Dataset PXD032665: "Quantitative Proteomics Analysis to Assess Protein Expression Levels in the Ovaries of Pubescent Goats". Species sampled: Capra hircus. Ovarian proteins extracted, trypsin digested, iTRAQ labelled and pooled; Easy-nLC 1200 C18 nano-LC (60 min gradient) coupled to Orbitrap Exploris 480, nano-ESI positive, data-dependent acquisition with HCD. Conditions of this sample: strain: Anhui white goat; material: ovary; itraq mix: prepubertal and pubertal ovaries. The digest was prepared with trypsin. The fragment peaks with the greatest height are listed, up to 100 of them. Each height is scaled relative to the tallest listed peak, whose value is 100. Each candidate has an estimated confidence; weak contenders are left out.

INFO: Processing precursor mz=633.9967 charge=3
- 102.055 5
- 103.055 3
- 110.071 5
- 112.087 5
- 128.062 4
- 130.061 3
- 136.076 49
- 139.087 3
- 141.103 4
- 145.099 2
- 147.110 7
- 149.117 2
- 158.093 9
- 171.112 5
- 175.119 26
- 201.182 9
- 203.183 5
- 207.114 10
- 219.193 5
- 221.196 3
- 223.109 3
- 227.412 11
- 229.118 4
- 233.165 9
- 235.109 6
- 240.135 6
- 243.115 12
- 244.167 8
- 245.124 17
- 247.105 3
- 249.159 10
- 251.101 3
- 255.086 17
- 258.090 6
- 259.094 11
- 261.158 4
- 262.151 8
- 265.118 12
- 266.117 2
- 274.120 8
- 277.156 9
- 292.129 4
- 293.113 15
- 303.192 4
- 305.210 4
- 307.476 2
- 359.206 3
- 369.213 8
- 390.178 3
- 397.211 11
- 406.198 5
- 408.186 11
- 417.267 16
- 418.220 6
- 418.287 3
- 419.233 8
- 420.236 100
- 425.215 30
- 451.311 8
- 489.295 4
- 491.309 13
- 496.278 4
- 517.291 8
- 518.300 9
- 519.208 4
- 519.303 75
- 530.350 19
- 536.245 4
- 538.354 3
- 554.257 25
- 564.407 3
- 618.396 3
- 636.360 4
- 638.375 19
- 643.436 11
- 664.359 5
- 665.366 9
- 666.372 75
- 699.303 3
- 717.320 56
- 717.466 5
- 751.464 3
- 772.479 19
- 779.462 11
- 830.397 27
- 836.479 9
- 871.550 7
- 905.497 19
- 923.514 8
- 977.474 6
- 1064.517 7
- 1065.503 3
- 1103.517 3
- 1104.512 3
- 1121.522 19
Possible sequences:
#1 [iTRAQ8plex]-DVFLGSFLYEYSR 99%
Formula: C83[13C]7H130N19[15N]O25
Calculated mass: 1898.9721 Da
Precursor error: -2.0 ppm
Bonds covered: 12 of 12
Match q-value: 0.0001
Observed mass: 1898.968 Da
Fragment matches: 175.119 is y1, 262.151 is y2, 425.215 is y3, 554.257 is y4, 717.320 is y5, 830.397 is y6, 977.474 is y7, 1064.517 is y8, 1121.522 is y9, 420.236 is b1, 519.303 is b2, 666.372 is b3, 779.462 is b4, 836.479 is b5, 923.514 is b6, 158.093 is y1-NH3, 245.124 is y2-NH3, 408.186 is y3-NH3, 536.245 is y4-H2O, 699.303 is y5-H2O, 1103.517 is y9-H2O, 1104.512 is y9-NH3, 905.497 is b6-H2O, 491.309 is a2, 638.375 is a3, 751.464 is a4, 171.112 is internal-LG, 207.114 is internal-SF-CO, 223.109 is internal-YS-CO, 233.165 is internal-FL-CO, 235.109 is internal-SF, 249.159 is internal-LY-CO, 251.101 is internal-YS, 261.158 is internal-FL, 265.118 is internal-YE-CO, 274.120 is internal-GSF-H2O, 277.156 is internal-LY, 292.129 is internal-GSF, 293.113 is internal-YE, 406.198 is internal-LYE, 102.055 is E immonium, 112.087 is R-NH3 immonium, 136.076 is Y immonium